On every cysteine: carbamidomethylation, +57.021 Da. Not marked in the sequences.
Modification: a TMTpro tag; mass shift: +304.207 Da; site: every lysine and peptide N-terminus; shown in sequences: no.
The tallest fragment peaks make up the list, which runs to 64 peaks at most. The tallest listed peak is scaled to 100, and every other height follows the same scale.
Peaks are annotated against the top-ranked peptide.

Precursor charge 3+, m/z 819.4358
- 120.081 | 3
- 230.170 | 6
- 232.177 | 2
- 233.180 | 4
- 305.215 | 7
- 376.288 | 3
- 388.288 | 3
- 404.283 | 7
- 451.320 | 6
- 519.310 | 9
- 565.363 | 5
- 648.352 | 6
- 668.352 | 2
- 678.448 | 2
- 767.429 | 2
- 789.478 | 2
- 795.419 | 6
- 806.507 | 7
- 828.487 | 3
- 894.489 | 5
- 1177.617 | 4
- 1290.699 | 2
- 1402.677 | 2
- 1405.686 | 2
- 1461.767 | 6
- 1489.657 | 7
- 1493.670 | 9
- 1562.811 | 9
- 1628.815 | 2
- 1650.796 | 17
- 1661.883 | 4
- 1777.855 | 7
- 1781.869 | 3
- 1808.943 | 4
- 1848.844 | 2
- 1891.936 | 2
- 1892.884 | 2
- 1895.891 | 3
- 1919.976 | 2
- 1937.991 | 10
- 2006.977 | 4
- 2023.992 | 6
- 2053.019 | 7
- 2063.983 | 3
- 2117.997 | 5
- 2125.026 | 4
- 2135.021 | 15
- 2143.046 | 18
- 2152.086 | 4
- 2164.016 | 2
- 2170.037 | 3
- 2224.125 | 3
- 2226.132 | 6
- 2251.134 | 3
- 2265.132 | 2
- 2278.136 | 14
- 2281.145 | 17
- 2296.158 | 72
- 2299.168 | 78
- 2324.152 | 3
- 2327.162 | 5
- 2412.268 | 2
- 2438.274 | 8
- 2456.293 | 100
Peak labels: immonium F 120.081; cleaved tag 305.215; a1+ 376.288; b1+ 404.283; y1+ 451.320; b2+ 519.310; y2+ 565.363; b3+ 648.352; y3+ 678.448; a4+ 767.429; y4-NH3+ 789.478; b4+ 795.419; y4+ 806.507; b5+ 894.489; y7+ 1177.617; y8+ 1290.699; y10+ 1461.767; y11+ 1562.811; b12+ 1650.796; y12+ 1661.883; y13+ 1808.943; b14+ 1891.936; y14-H2O+ 1919.976; y14+ 1937.991; y15+ 2053.019; prec+ 2456.293
Likeliest peptide: VDEFVTGNLSFDQINK with a sodium ion in place of a proton (+21.982 Da) (unlocalised)
Reliability: probable, 90%
Measured neutral mass: 2455.286 Da

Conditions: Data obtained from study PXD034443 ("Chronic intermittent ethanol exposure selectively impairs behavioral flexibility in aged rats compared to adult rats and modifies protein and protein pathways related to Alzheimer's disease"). Sample species: Rattus norvegicus. The protease here was trypsin. These spectra were measured on Q Exactive HF.